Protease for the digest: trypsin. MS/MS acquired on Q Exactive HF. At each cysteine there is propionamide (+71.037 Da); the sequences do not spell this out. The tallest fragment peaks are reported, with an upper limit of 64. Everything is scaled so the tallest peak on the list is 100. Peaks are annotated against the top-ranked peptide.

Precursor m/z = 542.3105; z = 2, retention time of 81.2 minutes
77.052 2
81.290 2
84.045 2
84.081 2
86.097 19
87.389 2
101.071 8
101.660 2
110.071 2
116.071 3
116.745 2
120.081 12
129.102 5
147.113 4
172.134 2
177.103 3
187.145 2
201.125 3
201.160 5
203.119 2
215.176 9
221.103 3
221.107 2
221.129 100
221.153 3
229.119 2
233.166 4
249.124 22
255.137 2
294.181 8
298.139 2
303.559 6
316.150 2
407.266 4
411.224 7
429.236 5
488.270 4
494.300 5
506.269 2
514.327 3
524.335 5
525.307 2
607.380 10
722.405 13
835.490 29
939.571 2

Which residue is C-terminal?
Lysine (K).

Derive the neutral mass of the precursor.
A neutral mass of 1082.606 Da follows from (m/z − 1.00728) × 2.

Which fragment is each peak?
| m/z | ion |
|---|---|
| 221.13 | a2 |
| 835.49 | y7 |
| 249.12 | b2 |
| 86.10 | imm. L/I |
| 722.41 | y6 |
| 120.08 | imm. F |
| 607.38 | y5 |
| 294.18 | y2 |
| 429.24 | int LDLS |
| 494.30 | y4 |
| 129.10 | y1-H2O |
| 407.27 | y3 |
| 147.11 | y1 |
| 201.13 | int LS |
| 84.08 | imm. K-NH3 |
| 229.12 | int LD |
| 298.14 | int DLS-H2O |
| 316.15 | int DLS |

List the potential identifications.
TFLDLSLFK
Confidence: near certain, 99%

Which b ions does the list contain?
b2.

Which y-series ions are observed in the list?
y1, y2, y3, y4, y5, y6 and y7.

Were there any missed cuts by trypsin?
None present.

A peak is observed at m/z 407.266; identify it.
Ion y3 is the peak at m/z 407.266: the last 3 residues (LFK), charge 1+.